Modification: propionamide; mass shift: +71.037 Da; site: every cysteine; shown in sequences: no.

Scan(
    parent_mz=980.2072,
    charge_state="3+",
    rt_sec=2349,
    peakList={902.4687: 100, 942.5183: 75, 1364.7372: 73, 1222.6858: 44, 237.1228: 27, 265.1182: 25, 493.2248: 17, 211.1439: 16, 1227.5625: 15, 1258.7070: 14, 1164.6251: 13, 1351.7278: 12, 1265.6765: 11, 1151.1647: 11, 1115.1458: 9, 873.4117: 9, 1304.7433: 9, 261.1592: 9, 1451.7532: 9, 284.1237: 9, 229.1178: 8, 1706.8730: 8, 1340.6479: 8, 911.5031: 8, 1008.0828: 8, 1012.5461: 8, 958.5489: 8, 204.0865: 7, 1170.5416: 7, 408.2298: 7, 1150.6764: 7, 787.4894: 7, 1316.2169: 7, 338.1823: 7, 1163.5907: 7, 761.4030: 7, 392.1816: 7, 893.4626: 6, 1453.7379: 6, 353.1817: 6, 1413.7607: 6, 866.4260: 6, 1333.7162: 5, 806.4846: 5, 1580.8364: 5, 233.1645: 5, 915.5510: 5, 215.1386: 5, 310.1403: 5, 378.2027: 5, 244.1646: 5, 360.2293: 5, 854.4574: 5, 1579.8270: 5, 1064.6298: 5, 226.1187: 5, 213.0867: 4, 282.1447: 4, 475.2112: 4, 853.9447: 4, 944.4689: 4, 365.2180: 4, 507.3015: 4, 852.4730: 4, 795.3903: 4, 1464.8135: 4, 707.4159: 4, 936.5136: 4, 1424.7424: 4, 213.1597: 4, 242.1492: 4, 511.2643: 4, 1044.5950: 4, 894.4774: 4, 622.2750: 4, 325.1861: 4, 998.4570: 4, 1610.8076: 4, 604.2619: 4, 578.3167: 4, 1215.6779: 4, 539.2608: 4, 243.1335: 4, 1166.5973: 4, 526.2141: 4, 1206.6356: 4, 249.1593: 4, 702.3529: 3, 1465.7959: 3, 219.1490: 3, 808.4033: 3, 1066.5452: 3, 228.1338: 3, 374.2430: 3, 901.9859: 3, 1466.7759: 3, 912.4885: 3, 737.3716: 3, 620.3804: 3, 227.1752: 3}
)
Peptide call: IPPDSEATLVLVGRADFLEQPVLGFVR [confident]
PTMs: none | Elemental formula: C135H216N34O39 | Calculated mass: 2937.5964 Da | Matched intensity: 35% | Bond coverage: 14 of 26 | Source protein: Band 3 anion transport protein (SLC4A1, P02730) | Residues whose order the peaks leave open: S5-E6, L11-V12, G13-D16, F17-L18, P21-R27
What each peak is: 211.1439 (b2) | 310.1403 (int(PPD)) | 787.4894 (y7) | 852.4730 (y15++) | 915.5510 (y8) | 942.5183 (y26+++) | 958.5489 (y17++) | 1008.0828 (y18++) | 1012.5461 (b19++) | 1044.5950 (y9) | 1064.6298 (y19++) | 1115.1458 (y20++) | 1150.6764 (y21++) | 1222.6858 (b23-NH3++) | 1258.7070 (y23++) | 1304.7433 (y11) | 1316.2169 (y24++) | 1364.7372 (y25++)
Likely interfering peptide: TYLDIEPITGFTLQFAK (2+, m/z 979.02): 265.1182 (b2) | 365.2180 (y3) | 378.2027 (b3) | 707.4159 (y6) | 911.5031 (y8) | 1351.7278 (y12) | 1464.8135 (y13)

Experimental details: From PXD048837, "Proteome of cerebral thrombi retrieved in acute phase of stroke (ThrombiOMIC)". The sample under study is from Homo sapiens. Digestion: trypsin. Instrument: Q Exactive, HCD.